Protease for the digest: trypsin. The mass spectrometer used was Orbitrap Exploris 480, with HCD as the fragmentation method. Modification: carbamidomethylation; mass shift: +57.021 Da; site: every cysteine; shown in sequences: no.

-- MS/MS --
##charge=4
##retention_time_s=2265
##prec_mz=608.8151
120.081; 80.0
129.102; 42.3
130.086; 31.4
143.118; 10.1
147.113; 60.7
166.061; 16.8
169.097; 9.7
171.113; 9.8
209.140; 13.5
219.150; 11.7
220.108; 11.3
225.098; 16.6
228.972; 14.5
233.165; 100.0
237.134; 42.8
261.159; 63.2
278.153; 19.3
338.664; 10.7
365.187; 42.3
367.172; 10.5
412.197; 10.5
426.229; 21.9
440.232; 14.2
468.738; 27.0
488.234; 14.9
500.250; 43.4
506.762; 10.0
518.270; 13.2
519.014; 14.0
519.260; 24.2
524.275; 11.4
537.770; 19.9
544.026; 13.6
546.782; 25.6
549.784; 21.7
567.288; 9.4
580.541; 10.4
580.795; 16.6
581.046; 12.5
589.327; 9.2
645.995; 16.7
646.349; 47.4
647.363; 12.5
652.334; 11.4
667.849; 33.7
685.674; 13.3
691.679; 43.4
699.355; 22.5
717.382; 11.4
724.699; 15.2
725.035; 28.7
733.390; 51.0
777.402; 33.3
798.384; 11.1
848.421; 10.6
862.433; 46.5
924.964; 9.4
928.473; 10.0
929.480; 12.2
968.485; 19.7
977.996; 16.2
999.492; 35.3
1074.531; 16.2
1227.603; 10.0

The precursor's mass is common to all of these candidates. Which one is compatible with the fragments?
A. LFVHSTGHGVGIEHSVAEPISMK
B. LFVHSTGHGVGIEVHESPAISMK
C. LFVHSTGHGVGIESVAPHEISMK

B. The b and y ions that match come to 21 for A, 27 for B and 20 for C.

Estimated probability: 99%
Fragment annotation: 120.08 Imm-F; 129.10 y1-H2O; 130.09 y1-NH3; 143.12 int(GI-CO); 147.11 y1; 169.10 int(PA); 171.11 int(GI); 209.14 int(VH-CO); 225.10 int(HS); 233.17 a2; 237.13 int(VH); 261.16 b2; 278.15 y2; 365.19 y3; 440.23 b8 2+; 468.74 b9 2+; 500.25 y9 2+; 518.27 b10 2+; 524.28 b15 3+; 537.77 b11-H2O 2+; 546.78 b11 2+; 549.78 y10 2+; 567.29 b16 3+; 580.54 y22 4+; 580.80 y22 4+ isotope; 581.05 y22 4+ 2nd isotope; 646.00 y19 3+; 652.33 b19 3+; 667.85 b13 2+; 691.68 y20 3+; 699.36 y13 2+; 717.38 b14 2+; 724.70 y21 3+; 725.04 y21 3+ isotope; 733.39 y7; 777.40 y15 2+; 862.43 y8; 924.96 y18 2+; 968.49 y19 2+; 978.00 b19 2+; 999.49 y9; 1227.60 y11